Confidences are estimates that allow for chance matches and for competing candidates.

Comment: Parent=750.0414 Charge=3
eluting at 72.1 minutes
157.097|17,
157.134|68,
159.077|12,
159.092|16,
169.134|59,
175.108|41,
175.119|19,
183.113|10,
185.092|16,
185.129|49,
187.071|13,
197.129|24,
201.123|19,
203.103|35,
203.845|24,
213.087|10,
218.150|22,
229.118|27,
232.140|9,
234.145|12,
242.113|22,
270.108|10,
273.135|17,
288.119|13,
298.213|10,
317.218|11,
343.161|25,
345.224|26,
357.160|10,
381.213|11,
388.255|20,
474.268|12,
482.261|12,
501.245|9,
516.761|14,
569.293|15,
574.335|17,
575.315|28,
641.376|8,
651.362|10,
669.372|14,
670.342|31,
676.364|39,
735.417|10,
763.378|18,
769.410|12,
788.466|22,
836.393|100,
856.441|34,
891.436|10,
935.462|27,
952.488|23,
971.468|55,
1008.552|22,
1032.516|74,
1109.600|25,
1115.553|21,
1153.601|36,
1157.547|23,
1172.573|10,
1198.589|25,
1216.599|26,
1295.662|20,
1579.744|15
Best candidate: AILFSHPADYTPVC(+57.02)TTELGR, probability 0.99
Mods: carbamidomethylation on C14
Elemental formula: C100H154N26O31S
Calculated mass: 2247.0994 Da
Backbone bonds with an ion: 14 of 19
Measured neutral mass: 2247.102 Da
Peptide ends: one end was not made by the enzyme
Stretches of unproven order: A1-I2, F4-H6, P7-D9
Ions assigned:
m/z 836.39: y_7
m/z 1032.52: y_9
m/z 157.13: a_2
m/z 169.13: int PV-CO
m/z 185.13: b_2
m/z 175.11: int TT-CO
m/z 676.36: y_6
m/z 203.10: int TT
m/z 575.32: y_5
m/z 935.46: y_8
m/z 1216.60: b_11
m/z 345.22: y_3
m/z 1198.59: b_11-H2O
m/z 197.13: int PV
m/z 952.49: b_9
m/z 1115.55: b_10
m/z 175.12: y_1
m/z 185.09: int TT-H2O
m/z 1579.74: y_14
m/z 669.37: b_6
m/z 516.76: y_9(2+)
m/z 187.07: int AD
m/z 159.08: int AD-CO
m/z 474.27: y_4
m/z 651.36: b_6-H2O
m/z 298.21: b_3
m/z 357.16: int PVC(+57.02)
m/z 232.14: y_2
m/z 641.38: a_6

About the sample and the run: Protease: trypsin. Spectra were acquired on Q Exactive.